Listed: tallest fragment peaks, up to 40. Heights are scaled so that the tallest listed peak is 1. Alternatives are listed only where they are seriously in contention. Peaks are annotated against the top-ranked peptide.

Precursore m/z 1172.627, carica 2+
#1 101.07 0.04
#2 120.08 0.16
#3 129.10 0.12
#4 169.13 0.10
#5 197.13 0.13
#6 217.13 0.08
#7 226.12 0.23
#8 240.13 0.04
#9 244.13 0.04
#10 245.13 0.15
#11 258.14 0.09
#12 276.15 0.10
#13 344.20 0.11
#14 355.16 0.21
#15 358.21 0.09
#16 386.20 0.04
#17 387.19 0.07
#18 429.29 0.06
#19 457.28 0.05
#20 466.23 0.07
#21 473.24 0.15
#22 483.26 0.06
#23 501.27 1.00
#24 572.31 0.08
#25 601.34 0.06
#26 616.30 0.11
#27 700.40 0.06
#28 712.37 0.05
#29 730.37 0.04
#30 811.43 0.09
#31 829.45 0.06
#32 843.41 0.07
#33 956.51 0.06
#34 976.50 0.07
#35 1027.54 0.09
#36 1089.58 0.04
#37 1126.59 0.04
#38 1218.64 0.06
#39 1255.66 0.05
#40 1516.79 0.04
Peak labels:
mz,ion
101.07,Q immonium
120.08,F immonium
129.10,y1-H2O
169.13,a2
197.13,b2
217.13,internal-PF-CO
226.12,internal-PQ
244.13,internal-DK
245.13,internal-PF
258.14,y2-H2O
276.15,y2
344.20,b3
355.16,internal-PQE
358.21,internal-PFL
386.20,y3-H2O
387.19,y3-NH3
429.29,a4
457.28,b4
473.24,internal-PFLD
483.26,y4-H2O
501.27,y4
572.31,b5
601.34,internal-PFLDK
616.30,y5
700.40,b6
730.37,internal-PFLDKE
811.43,b7-H2O
829.45,b7
843.41,y7
956.51,y8
976.50,b8
1027.54,y9
1089.58,b9
1126.59,y10
1218.64,b10
1255.66,y11
ID: VPFLDKEFLEVALNIDPQEK [0.99]
Mods: none
Formula: C109H170N24O33
Share of listed intensity explained: 95%
Backbone bonds with an ion: 15 of 19
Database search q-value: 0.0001
Organism: Neurospora crassa
Measured neutral mass: 2343.239 Da
Residues whose order the peaks leave open: V1-P2, N14-I15, P17-Q18, E19-K20

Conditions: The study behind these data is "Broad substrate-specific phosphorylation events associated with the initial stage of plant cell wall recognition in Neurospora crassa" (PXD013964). Origin (species): Neurospora crassa. Recorded for this sample: strain: FGSC 2489; genotype: wild type; medium: Vogel's salts, pre-grown on 2% sucrose; treatment: glucomannodextrins; dose: 2 mM; time: 2 minute. Cleaved with trypsin. Measurements were performed with Q Exactive as the instrument.